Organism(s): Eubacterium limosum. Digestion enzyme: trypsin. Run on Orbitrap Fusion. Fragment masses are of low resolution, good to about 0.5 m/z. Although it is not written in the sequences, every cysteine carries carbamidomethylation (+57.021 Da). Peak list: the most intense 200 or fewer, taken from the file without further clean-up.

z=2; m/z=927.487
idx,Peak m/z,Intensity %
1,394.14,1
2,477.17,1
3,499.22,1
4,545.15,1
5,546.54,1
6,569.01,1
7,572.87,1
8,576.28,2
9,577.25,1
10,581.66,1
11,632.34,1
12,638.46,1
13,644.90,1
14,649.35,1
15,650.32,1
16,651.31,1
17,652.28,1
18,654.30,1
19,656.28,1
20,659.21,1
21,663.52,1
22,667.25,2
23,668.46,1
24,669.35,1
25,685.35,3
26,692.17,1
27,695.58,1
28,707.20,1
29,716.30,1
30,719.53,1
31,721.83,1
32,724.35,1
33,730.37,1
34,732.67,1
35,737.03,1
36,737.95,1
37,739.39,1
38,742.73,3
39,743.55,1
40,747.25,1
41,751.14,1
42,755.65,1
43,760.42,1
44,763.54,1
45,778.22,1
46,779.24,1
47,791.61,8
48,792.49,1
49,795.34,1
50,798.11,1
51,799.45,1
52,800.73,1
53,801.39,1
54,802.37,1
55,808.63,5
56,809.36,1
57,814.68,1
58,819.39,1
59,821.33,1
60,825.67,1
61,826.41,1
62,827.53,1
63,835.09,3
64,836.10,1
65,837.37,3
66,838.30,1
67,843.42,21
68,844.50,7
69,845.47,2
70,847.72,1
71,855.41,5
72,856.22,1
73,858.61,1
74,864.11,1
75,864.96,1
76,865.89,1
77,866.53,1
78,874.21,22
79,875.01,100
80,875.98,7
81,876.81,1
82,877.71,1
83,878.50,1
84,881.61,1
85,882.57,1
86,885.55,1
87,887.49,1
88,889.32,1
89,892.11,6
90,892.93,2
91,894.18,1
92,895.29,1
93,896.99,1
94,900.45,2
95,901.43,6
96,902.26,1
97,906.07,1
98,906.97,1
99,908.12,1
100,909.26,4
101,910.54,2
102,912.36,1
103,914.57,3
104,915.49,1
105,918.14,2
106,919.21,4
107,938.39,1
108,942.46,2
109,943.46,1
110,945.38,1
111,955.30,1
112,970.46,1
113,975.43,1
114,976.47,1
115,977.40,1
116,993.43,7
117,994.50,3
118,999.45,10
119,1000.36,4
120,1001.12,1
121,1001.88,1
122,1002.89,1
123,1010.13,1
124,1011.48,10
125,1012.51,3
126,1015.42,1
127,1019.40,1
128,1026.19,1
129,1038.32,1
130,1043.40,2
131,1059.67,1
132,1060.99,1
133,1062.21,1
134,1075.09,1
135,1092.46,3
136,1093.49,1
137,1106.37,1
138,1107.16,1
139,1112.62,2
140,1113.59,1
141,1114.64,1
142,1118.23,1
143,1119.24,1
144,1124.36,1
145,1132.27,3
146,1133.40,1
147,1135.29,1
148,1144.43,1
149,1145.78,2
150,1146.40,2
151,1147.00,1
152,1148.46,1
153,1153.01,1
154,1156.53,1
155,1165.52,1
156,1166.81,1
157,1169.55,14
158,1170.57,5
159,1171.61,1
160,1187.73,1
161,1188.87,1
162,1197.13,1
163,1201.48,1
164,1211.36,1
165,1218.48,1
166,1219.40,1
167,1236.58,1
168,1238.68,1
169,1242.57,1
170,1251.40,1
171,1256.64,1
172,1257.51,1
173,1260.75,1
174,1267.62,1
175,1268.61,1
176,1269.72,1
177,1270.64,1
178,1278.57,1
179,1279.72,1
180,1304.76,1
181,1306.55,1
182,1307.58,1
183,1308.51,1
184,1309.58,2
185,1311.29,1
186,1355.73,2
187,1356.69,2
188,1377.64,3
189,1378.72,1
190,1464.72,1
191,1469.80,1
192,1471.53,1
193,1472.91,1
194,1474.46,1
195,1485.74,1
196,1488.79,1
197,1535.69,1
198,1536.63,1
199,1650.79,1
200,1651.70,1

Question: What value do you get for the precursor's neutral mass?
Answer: Take the m/z, subtract 1.00728, multiply what remains by 2, and you get 1852.959 Da.

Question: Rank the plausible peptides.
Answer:
- GQSPESVGIGVPGIVSADGK 99%

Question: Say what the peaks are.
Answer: 576.28 -> y6, 843.42 -> y9, 942.46 -> y10, 999.45 -> y11, 1169.55 -> y13, 1355.73 -> y15, 791.61 -> y17++, 835.09 -> y18++, 685.35 -> b7, 855.41 -> b9, 1011.48 -> b11, 1377.64 -> b15, 667.25 -> b7-H2O, 837.37 -> b9-H2O, 993.43 -> b11-H2O, 577.25 -> y6 13C, 838.30 -> b9-H2O 13C, 844.50 -> y9 13C, 856.22 -> b9 13C, 943.46 -> y10 13C, 1000.36 -> y11 13C, 1012.51 -> b11 13C, 1170.57 -> y13 13C, 1356.69 -> y15 13C, 1378.72 -> b15 13C